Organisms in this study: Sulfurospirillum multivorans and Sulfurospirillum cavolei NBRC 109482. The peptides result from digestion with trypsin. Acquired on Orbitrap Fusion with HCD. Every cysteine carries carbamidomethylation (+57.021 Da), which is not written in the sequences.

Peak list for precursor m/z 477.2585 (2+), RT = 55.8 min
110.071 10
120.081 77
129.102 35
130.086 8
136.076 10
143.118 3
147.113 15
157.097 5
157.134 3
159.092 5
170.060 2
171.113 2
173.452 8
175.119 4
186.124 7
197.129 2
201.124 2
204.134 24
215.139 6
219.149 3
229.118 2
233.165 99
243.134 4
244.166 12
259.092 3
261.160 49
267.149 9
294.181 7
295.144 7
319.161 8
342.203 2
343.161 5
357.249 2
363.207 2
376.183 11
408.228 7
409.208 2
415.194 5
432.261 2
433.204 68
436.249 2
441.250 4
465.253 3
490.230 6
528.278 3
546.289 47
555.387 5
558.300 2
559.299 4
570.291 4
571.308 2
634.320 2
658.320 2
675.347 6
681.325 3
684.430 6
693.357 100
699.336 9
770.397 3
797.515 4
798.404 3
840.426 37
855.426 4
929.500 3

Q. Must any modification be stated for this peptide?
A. None.

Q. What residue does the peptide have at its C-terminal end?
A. That is lysine (K).

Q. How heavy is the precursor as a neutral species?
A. The expression (m/z − 1.00728) × 2 evaluates to 952.502 Da.

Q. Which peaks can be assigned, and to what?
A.
120.081 → imm(F)
129.102 → y1-H2O
130.086 → y1-NH3
143.118 → int. LG-CO
147.113 → y1
171.113 → int. LG
186.124 → y2-H2O
204.134 → y2
233.165 → a2
261.160 → b2
267.149 → int. FF-CO
295.144 → int. FF
319.161 → y3
343.161 → int. LGGD
376.183 → y4
408.228 → b3
415.194 → y5-H2O
433.204 → y5
465.253 → int. FFLG
528.278 → y6-H2O
546.289 → y6
675.347 → y7-H2O
693.357 → y7
840.426 → y8

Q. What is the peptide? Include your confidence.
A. IFFLGGDGK, probability 0.99

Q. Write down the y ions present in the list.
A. y1, y2, y3, y4, y5, y6, y7 and y8.

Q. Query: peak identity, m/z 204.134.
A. m/z 204.134 = y2; the last 2 residues (GK), charge 1+.

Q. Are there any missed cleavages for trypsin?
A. Missed cleavages: none.

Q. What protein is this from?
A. Type III pantothenate kinase (coaX, A0AA86ALK7, Sulfurospirillum multivorans), residues 169 to 177.